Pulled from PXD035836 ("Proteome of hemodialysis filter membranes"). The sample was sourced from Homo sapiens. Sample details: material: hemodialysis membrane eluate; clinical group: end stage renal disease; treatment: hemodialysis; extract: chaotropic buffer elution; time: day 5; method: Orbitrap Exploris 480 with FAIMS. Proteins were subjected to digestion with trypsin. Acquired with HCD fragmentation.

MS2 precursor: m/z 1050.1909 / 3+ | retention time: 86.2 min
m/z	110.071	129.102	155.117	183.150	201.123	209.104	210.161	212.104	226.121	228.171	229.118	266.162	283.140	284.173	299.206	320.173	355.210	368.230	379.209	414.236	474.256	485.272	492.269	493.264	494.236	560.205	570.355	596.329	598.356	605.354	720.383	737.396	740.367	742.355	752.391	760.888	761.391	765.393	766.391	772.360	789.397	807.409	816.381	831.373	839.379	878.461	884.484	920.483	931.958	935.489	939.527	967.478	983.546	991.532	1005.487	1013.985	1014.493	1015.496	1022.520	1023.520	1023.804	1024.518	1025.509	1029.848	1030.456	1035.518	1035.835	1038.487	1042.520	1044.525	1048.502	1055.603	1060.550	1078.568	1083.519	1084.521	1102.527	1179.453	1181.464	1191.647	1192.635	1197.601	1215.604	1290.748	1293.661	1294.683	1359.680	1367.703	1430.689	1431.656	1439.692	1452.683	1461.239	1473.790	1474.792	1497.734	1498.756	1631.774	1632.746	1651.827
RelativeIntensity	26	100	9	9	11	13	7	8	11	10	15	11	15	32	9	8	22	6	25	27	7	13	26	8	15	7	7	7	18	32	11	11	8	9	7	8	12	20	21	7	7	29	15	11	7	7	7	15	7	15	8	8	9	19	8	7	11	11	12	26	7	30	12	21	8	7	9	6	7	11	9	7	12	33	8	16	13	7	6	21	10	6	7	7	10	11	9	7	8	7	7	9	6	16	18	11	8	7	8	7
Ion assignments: no ion series assigned
Top candidate: unassigned
Observed mass: 3147.551 Da